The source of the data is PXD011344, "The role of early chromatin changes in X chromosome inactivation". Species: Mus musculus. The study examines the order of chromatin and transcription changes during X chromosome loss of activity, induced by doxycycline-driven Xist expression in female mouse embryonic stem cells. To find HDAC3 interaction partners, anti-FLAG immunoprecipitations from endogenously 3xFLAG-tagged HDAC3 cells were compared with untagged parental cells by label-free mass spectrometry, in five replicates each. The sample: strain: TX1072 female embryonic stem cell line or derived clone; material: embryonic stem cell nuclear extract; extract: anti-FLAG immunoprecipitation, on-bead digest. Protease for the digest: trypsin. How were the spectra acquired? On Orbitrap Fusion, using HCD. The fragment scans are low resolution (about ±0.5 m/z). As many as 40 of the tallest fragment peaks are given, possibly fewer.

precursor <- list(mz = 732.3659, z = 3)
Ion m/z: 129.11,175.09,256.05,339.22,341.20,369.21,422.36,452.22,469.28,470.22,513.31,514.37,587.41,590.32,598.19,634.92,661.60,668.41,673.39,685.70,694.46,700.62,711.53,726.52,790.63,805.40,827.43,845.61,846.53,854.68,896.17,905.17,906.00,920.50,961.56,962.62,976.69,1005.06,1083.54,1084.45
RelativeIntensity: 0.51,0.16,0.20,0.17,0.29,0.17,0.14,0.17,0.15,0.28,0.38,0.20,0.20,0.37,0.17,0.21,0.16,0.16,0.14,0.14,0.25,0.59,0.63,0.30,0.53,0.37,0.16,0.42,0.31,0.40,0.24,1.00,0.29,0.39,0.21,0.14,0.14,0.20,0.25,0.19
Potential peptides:
#1 EGSITQGTPLKYDSGAPSTGTK [99%]
Monoisotopic mass: 2194.0754 Da
Observed mass: 2194.076 Da
Fragment matches: 129.11 is y1-H2O+ | 256.05 is b3-H2O+ | 369.21 is b4-H2O+ | 470.22 is b5-H2O+ | 590.32 is y6+ | 661.60 is y7+ | 673.39 is b7+ | 711.53 is y14++ | 726.52 is prec-H2O+++ | 790.63 is y16++ | 805.40 is y9+ | 845.61 is y17-H2O++ | 854.68 is y17++ | 905.17 is y18++ | 920.50 is y10+ | 961.56 is y19++ | 1005.06 is y20++ | 1083.54 is y11+ | 1084.45 is y11+ M+1